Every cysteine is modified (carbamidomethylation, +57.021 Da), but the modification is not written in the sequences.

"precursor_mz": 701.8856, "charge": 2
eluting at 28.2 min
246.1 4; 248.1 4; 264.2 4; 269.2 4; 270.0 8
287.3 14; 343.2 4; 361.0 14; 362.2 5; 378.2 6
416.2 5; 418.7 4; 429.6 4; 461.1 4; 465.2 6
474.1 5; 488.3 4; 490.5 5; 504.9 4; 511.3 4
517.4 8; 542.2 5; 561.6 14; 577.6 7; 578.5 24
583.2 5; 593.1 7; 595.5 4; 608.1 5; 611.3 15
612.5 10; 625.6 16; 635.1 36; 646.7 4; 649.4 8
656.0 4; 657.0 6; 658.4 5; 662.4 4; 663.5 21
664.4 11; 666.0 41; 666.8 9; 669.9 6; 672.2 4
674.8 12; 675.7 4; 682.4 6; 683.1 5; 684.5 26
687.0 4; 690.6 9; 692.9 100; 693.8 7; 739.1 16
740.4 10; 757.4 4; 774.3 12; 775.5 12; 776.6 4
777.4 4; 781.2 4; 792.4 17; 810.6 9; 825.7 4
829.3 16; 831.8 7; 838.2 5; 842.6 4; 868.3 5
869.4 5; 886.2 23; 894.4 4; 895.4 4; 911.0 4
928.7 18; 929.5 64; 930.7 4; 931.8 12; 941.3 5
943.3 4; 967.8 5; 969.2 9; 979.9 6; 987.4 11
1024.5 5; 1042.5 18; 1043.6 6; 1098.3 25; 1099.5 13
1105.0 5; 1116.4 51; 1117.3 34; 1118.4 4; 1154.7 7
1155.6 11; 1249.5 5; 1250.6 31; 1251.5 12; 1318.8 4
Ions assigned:
y4 517.4
y6 +QF 792.4
y7 +H 929.5
y8 +L 1042.5
y9 +L 1155.6
y9++ 578.5
b2 +SC 248.1
b3 +L 361.0
b4 +L 474.1
b5 +H 611.3
b6 +Q 739.1
b7 +F 886.2
y6-H2O 774.3
y8-H2O 1024.5
y10-H2O++ 649.4
b3-H2O 343.2
b5-H2O 593.1
b7-H2O 868.3
b7-NH3 869.4
precursor-H2O++ 692.9
y7 isotope 930.7
y8 isotope 1043.6
Putative peptide: SCLLHQFIEKK (prob. 99%)
Formula: C63H103N17O17S
Monoisotopic mass: 1401.7439 Da
Precursor error: +9.1 ppm
Matched intensity: 34%
Bond coverage: 6 of 10
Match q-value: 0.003
Protein: Ras-related protein Rab-4A (RAB4A, P20338)
Protein positions: 27-37
Species: Homo sapiens

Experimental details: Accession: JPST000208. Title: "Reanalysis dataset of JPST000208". Origin (species): Homo sapiens. Protease: trypsin. Spectrometer: LTQ Orbitrap Velos. The fragment scans are low resolution (about ±0.5 m/z).